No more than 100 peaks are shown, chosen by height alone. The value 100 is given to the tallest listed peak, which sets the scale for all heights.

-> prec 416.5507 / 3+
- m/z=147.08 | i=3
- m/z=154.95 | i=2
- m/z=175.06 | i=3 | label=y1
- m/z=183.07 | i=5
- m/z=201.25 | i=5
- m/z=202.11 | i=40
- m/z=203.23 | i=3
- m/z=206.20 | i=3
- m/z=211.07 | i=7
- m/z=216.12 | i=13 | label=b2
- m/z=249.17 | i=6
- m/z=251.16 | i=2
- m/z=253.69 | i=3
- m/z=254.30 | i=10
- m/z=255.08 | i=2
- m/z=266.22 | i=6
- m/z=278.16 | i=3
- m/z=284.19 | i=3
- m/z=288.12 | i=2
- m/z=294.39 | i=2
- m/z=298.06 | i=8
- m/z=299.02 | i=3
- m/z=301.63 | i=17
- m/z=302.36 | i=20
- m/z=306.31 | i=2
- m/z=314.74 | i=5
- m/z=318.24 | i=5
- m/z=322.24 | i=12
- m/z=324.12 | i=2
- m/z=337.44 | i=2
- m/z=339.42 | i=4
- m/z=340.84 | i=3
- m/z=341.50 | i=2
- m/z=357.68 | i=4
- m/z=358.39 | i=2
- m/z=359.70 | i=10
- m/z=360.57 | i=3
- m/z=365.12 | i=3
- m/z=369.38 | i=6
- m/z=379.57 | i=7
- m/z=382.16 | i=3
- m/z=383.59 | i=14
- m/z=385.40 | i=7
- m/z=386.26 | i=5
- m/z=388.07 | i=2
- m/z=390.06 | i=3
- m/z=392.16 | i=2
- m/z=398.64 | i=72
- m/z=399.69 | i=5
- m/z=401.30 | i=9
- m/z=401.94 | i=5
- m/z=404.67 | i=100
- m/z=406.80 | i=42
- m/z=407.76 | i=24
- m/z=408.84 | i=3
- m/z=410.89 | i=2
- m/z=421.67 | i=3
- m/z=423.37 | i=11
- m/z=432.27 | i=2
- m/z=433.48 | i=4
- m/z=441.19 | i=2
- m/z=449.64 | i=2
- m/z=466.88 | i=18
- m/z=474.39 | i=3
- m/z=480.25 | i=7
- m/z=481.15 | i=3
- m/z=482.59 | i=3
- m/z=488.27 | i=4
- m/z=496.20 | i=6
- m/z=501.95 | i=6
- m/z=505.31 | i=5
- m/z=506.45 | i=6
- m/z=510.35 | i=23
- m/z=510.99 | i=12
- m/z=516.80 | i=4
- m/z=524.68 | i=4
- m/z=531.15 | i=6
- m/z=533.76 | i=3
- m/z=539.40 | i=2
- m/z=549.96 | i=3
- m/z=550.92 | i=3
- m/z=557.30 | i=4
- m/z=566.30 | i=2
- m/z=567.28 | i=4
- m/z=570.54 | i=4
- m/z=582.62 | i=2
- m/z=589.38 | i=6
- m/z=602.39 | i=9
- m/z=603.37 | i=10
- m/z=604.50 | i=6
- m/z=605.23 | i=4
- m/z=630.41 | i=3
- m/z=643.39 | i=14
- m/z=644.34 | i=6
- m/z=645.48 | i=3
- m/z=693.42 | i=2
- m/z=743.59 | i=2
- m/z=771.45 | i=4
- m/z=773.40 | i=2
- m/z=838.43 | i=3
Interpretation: SQEGDSISVIGR
Confidence in the match: less likely
Measured neutral mass: 1246.630 Da

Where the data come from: The biological source of the sample is Homo sapiens. Sample details: strain: ABC-1; material: cells; health: lung adenocarcinoma. Protein digestion was performed with trypsin. Acquisition details: instrument LTQ Orbitrap, fragmentation CID. Low-resolution MS/MS; allow 0.5 m/z on fragment masses.